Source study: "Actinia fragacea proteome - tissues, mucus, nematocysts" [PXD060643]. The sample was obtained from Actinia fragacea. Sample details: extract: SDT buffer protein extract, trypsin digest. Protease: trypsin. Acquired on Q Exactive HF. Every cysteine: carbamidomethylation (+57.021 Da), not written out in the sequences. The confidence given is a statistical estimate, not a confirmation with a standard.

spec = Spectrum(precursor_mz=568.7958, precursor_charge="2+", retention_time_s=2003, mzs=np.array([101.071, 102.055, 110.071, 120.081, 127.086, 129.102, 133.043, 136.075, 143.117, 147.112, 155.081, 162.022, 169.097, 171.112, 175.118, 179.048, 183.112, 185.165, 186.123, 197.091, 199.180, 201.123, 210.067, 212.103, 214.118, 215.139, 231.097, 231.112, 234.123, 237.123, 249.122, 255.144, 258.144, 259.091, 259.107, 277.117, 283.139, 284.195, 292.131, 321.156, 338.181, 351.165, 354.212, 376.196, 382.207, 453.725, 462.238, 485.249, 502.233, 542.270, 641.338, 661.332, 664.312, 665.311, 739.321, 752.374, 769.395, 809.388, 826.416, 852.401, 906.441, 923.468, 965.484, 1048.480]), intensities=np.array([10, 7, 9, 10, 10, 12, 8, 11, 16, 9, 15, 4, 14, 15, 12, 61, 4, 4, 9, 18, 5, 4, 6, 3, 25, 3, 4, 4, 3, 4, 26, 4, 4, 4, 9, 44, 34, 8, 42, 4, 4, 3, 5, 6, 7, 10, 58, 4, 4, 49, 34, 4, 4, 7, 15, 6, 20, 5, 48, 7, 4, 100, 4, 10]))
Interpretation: VNPGQVGFYR, 99%
Mods: none
Elemental formula: C52H77N15O14
Precursor error: -0.3 ppm
Intensity explained: 56%
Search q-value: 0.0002
Source protein: Aminopeptidase (LOC116307796, A0A6P8J852)
Location: 578-587
Residues whose order the peaks leave open: V1-N2
Peak identities:
mz,ion
923.468,y8+
462.238,y8++
542.270,y4+
826.416,y7+
283.139,PGQ internal
641.338,y5+
214.118,b2+
769.395,y6+
197.091,b2-NH3+
155.081,PG internal
175.118,y1+
136.075,Y immonium
127.086,PG-CO internal
120.081,F immonium
453.725,y8-NH3++
101.071,Q immonium
186.123,a2+
382.207,PGQV internal
752.374,y6-NH3+
809.388,y7-NH3+
338.181,y2+
906.441,y8-NH3+
321.156,y2-NH3+
485.249,y3+
351.165,b4-NH3+
212.103,NP internal